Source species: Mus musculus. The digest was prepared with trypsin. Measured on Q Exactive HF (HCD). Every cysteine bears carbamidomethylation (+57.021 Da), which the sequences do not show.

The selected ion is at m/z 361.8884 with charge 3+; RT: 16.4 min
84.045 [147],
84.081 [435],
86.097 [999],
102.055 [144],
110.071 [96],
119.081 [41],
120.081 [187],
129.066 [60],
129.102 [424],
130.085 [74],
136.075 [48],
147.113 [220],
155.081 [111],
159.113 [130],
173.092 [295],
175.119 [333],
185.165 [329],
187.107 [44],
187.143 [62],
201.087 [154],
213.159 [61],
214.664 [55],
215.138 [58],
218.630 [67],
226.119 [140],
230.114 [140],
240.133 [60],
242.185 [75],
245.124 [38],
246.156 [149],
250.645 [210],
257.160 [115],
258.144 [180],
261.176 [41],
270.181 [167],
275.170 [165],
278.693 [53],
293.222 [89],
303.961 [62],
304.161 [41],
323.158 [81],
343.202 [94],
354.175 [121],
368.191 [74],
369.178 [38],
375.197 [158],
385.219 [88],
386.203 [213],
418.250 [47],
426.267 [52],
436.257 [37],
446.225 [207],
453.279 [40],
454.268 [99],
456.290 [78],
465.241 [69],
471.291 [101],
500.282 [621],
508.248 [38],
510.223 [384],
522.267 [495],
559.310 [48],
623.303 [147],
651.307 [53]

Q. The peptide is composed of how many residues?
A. The peptide has 9 residues.

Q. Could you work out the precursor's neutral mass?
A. Subtract 1.00728 from the m/z and multiply the result by 3: 1082.643 Da.

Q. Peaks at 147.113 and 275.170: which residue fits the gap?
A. Here the gap is 128.057, a match for glutamine (Q) with its residue mass of 128.059.

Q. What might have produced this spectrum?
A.
1) LKTQLPQQK | 99%

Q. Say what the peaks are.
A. 84.045 Imm-Q-NH3, 84.081 Imm-K-NH3, 86.097 Imm-L/I, 129.102 y1-H2O+, 130.085 y1-NH3+, 147.113 y1+, 242.185 b2+, 250.645 y4++, 257.160 y2-H2O+, 258.144 y2-NH3+, 275.170 y2+, 354.175 PQQ internal, 385.219 y3-H2O+, 386.203 y3-NH3+, 453.279 b4-H2O+, 454.268 b4-NH3+, 471.291 b4+, 500.282 y4+

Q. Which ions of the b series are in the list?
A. b2 and b4.